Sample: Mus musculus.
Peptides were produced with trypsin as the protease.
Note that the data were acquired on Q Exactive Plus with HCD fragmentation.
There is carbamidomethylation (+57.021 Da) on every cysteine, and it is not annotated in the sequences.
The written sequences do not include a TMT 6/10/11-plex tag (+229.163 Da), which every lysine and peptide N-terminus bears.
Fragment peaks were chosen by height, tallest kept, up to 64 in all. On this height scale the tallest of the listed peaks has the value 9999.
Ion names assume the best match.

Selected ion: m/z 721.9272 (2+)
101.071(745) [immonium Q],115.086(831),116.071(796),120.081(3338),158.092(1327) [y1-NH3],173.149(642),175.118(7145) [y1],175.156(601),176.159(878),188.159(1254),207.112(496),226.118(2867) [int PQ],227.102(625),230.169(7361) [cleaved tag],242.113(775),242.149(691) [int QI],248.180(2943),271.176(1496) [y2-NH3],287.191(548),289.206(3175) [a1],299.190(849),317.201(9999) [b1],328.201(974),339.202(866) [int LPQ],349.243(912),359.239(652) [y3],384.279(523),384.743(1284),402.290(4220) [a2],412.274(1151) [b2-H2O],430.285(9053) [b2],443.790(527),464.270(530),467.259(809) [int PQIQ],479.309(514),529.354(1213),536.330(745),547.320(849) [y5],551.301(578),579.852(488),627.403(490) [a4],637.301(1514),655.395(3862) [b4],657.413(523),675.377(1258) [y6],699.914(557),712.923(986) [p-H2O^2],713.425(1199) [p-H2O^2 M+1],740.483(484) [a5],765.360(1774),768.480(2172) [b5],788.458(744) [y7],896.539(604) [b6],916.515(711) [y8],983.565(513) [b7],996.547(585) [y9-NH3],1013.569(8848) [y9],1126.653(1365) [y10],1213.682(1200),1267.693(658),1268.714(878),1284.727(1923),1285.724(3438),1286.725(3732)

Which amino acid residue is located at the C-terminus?
R, arginine.

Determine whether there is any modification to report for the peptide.
None to report.

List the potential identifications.
1) SLPQIQSTALR [high]

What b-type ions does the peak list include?
b1, b2, b4, b5, b6 and b7.

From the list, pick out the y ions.
y1, y3, y5, y6, y7, y8, y9 and y10.

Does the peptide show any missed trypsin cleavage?
No site was missed.

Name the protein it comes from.
Acetyl-CoA carboxylase 1 (Acaca, Q5SWU9), residues 834 to 844.